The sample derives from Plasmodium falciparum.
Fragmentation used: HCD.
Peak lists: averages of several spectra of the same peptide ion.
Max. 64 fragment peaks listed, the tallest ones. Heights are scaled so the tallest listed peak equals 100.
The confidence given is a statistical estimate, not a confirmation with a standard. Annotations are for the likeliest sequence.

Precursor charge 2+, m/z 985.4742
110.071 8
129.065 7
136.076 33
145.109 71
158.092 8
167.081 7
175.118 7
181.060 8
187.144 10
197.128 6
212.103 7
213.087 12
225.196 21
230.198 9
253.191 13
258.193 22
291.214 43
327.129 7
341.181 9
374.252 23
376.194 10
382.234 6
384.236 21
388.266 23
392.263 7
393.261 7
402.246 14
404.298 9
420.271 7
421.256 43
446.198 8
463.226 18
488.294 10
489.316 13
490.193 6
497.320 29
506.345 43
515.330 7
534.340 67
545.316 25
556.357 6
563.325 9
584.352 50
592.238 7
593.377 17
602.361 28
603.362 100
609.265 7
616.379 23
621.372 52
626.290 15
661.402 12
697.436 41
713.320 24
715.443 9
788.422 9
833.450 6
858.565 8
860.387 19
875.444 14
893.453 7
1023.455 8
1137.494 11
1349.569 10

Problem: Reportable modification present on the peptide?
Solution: Yes; an iTRAQ 4-plex tag on the N-terminus.

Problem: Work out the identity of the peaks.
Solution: 175.12 y1 | 376.19 y3 | 463.23 y4 | 626.29 y5 | 713.32 y6 | 860.39 y7 | 1023.46 y8 | 1137.49 y9 | 1349.57 y11 | 258.19 b1 | 421.26 b2 | 534.34 b3 | 621.37 b4 | 833.45 b6 | 158.09 y1-NH3 | 446.20 y4-NH3 | 609.27 y5-NH3 | 603.36 b4-H2O | 230.20 a1 | 393.26 a2 | 506.35 a3 | 593.38 a4 | 213.09 internal PD | 327.13 internal PDN | 490.19 internal PDNY | 136.08 imm(Y) | 145.11 whole tag

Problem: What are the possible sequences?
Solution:
#1 [+144.1021]-IYLSPDNYFSYSSNR [0.99]

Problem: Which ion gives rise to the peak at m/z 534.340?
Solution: The annotation at m/z 534.340 is b3, which stands for the first 3 residues (IYL), charge 1+.

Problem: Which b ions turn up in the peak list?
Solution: b1, b2, b3, b4 and b6.